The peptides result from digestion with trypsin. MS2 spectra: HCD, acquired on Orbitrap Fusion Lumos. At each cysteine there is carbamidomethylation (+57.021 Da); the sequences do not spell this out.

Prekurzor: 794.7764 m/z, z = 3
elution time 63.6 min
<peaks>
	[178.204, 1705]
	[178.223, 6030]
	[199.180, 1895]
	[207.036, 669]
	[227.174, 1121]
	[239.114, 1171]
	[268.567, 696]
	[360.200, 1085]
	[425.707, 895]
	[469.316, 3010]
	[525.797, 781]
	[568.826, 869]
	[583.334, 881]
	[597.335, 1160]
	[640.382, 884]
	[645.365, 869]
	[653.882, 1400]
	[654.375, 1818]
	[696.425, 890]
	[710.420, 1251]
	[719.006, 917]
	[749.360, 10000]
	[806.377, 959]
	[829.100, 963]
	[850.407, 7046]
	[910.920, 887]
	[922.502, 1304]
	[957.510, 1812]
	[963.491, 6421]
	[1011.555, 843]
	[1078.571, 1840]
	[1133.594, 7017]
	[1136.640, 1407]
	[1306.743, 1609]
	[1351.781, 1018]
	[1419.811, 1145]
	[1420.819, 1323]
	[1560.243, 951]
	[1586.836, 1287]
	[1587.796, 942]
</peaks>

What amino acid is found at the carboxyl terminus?
R = arginine.

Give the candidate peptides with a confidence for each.
LLK[+114.0429]AGAKPDQIGIITPYEGQR
Confidence: firm, 99%
Runners-up: none in contention

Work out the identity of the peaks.
199.180 (a2), 227.174 (b2), 360.200 (y3), 425.707 (y7++), 469.316 (b3), 568.826 (b10++), 645.365 (b12-NH3++), 653.882 (b12++), 710.420 (b13++), 749.360 (y6), 850.407 (y7), 957.510 (y18++), 963.491 (y8), 1078.571 (y19++), 1133.594 (y10), 1136.640 (b10), 1306.743 (b12), 1419.811 (b13), 1420.819 (b13 isotope), 1586.836 (y14)

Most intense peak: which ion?
The peak at m/z 749.360 is assigned to y6, which represents the last 6 residues (PYEGQR), charge 1+.

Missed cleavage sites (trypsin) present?
None.

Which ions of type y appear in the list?
y3, y6, y7, y8, y10, y14, y18 and y19.

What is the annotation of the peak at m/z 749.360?
The signal at m/z 749.360 is annotated y6: the last 6 residues (PYEGQR), charge 1+.